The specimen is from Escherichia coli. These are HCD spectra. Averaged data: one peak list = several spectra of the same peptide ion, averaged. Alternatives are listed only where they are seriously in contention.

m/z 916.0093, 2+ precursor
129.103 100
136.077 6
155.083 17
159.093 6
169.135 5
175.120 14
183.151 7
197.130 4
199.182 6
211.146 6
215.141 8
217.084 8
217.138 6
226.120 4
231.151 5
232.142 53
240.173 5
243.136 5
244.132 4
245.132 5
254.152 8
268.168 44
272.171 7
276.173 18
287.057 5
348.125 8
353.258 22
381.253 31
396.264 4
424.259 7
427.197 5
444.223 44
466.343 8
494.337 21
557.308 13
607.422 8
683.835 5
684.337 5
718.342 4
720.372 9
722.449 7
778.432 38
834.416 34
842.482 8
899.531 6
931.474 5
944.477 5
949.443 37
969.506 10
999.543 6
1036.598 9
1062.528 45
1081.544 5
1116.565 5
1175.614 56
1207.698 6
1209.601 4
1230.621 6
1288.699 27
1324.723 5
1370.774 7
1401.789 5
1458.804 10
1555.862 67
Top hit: FKPGLILLDNYLPDGR
ID confidence: very high
Modifications: none
Formula: C86H135N21O23
Intensity explained: 66%
Protein: Transcriptional regulatory protein DpiA (dpiA, P0AEF4)
Location: 49-64
Species: Escherichia coli
Labelled peaks: 1555.862 [y14], 1175.614 [y10], 232.142 [y2], 1062.528 [y9], 444.223 [y4], 268.168 [PGL internal], 778.432 [y14²⁺], 949.443 [y8], 834.416 [y7], 381.253 [PGLI internal], 1288.699 [y11], 494.337 [PGLIL internal], 276.173 [b2], 155.083 [PG internal], 175.120 [y1], 557.308 [y5], 1458.804 [y13], 720.372 [y6], 842.482 [y15²⁺], 607.422 [PGLILL internal], 183.151 [LP-CO internal], 1370.774 [b12-NH3], 136.077 [Imm-Y], 211.146 [LP internal], 1401.789 [y12], 427.197 [y4-NH3], 396.264 [KPGL internal]